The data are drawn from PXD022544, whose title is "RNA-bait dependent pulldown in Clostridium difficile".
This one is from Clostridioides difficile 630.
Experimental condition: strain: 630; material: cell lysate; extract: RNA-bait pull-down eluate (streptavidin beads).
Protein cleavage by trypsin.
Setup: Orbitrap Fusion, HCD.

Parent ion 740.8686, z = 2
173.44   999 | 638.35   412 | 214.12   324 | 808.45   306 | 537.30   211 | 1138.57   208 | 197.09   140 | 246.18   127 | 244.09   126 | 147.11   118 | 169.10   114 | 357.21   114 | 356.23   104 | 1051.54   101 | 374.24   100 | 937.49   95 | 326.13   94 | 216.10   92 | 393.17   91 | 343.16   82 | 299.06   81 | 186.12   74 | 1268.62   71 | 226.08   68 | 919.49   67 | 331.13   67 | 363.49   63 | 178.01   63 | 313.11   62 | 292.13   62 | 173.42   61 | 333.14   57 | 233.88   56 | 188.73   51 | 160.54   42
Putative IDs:
#1 VNESNEGITYQVK: high
Modified residues: none
Theoretical neutral mass: 1479.7205 Da
Mass error: +1.4 ppm
Source protein: Lipoprotein (CD630_16870, Q186P2)
Position in protein: 184-196
Neutral mass: 1479.723 Da
Order taken from the database: V1-N2, G7-I8
Ions assigned:
| m/z | ion |
|---|---|
| 147.11 | y1 |
| 246.18 | y2 |
| 374.24 | y3 |
| 537.30 | y4 |
| 638.35 | y5 |
| 808.45 | y7 |
| 937.49 | y8 |
| 1051.54 | y9 |
| 1138.57 | y10 |
| 214.12 | b2 |
| 343.16 | b3 |
| 356.23 | y3-H2O |
| 357.21 | y3-NH3 |
| 919.49 | y8-H2O |
| 197.09 | b2-NH3 |
| 326.13 | b3-NH3 |
| 186.12 | a2 |
| 216.10 | int. NE-CO |
| 226.08 | int. NE-H2O |
| 244.09 | int. NE |
| 292.13 | int. YQ |
| 313.11 | int. NES-H2O |
| 331.13 | int. NES |
| 393.17 | int. TYQ |